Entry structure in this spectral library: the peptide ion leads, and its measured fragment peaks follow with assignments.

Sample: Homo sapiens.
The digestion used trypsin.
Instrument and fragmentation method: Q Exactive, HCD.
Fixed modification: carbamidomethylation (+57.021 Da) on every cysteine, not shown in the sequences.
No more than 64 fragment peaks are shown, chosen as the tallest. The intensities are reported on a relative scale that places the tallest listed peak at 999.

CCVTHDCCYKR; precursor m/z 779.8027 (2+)
110.072/189 = imm(H)
127.086/498
129.102/310
133.043/185 = a(1)
139.050/200
155.081/250
171.076/116
175.119/542 = y(1)
178.064/732
186.123/103
213.033/73
230.059/240
232.111/109
239.114/101 = internal TH
250.119/69
253.094/81 = internal HD
268.129/73
293.072/157 = a(2)
299.172/119
303.057/74 = b(2)-18
303.214/111 = y(2)
304.041/143
321.068/922 = b(2)
325.150/97
329.127/508
354.140/97 = internal THD
392.141/82 = a(3)
396.223/280
420.135/284 = b(3)
432.219/72
466.277/101 = y(3)
503.173/133 = b(4)-18
519.715/253 = y(7)^2+
521.180/97 = b(4)
566.290/72
570.241/161 = y(8)^2+
619.774/81 = y(9)^2+
626.306/114 = y(4)
630.247/123 = a(5)
658.239/72 = b(5)
695.329/90
699.783/115 = y(10)^2+
730.383/389
734.296/74
756.364/147
769.308/110 = y(5)-17
770.798/114 = parent-18^2+
771.294/225 = parent-17^2+
773.265/111 = b(6)
773.389/319
786.336/956 = y(5)
864.304/81
884.335/112 = y(6)-17
901.362/988 = y(6)
965.361/74
984.476/84
1021.397/87 = y(7)-17
1038.421/823 = y(7)
1070.505/106
1122.453/110 = y(8)-17
1139.470/999 = y(8)
1141.493/73
1238.544/377 = y(9)
1572.709/74
Certainty: secure

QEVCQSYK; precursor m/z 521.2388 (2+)
73.047/119
84.045/548 = imm(E-18)
84.081/550 = imm(K-17)
86.097/212
91.058/313
101.071/322 = a(1)
102.055/165 = imm(E)
110.072/153
127.087/59
129.066/151
129.102/764 = y(1)-18
130.086/339 = y(1)-17
133.043/255 = imm(C(cam))
136.076/524 = imm(Y)
147.113/535 = y(1)
149.045/224
167.055/487
168.055/100
175.119/235
178.064/51
181.096/51
195.076/149
212.102/243
213.088/64
223.063/141
225.042/100
226.119/53
230.114/71 = a(2)
239.095/61
240.097/279 = b(2)-18
241.081/57 = b(2)-17
258.144/51
260.107/50
281.052/63
282.051/55
289.096/120
299.061/999
301.059/488
310.175/160 = y(2)
339.168/62 = b(3)-18
344.976/183
345.977/202
346.975/159
359.028/106
360.029/125
361.024/138
376.128/53 = internal CQS
397.206/152 = y(3)
408.115/221
410.112/435
416.033/62
418.997/125
428.263/53
438.106/63
507.255/50 = y(4)-18
508.241/168 = y(4)-17
512.231/166 = parent-18^2+
525.270/53 = y(4)
559.258/59
627.254/69 = b(5)-18
685.291/238 = y(5)
769.392/132
784.363/117 = y(6)
974.540/53
Certainty: secure

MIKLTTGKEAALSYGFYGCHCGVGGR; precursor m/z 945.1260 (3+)
217.137/582 = a(2)
242.113/113
242.185/108 = internal IK
245.131/121 = b(2)
289.161/275 = y(3)
371.674/103 = y(7)^2+
373.227/104 = b(3)
383.265/108
386.203/85 = internal GKEA
429.204/88
445.251/369 = y(5)
468.300/172 = b(4)-18
480.198/130 = y(9)^2+
486.310/395 = b(4)
558.295/250
561.729/168 = y(10)^2+
570.327/69 = b(5)-17
587.357/84 = b(5)
600.799/128
605.280/493 = y(6)
613.788/72
622.304/75
629.329/190
630.340/111
635.264/102 = y(11)^2+
659.331/77
663.778/136 = y(12)^2+
721.357/86
742.339/390 = y(7)
758.373/77
772.420/122
788.820/107 = y(14)^2+
815.399/458
859.430/143
864.085/74
864.402/74
900.527/75
902.366/220 = y(8)
916.438/114
959.388/999 = y(9)
1073.452/72
1122.454/704 = y(10)
1124.479/190
1144.637/73 = b(11)
1174.532/162 = y(22)^2+
1200.590/132
1201.617/83
1226.580/97
1231.069/96 = y(23)^2+
1243.605/163
1269.524/303 = y(11)
1295.130/69 = y(24)^2+
1296.103/71
1326.544/859 = y(12)
1352.705/111
1441.712/99
1442.691/78
1484.696/103
1489.609/384 = y(13)
1576.641/654 = y(14)
1689.725/257 = y(15)
1760.764/169 = y(16)
1831.805/118 = y(17)
1960.838/85 = y(18)
Certainty: secure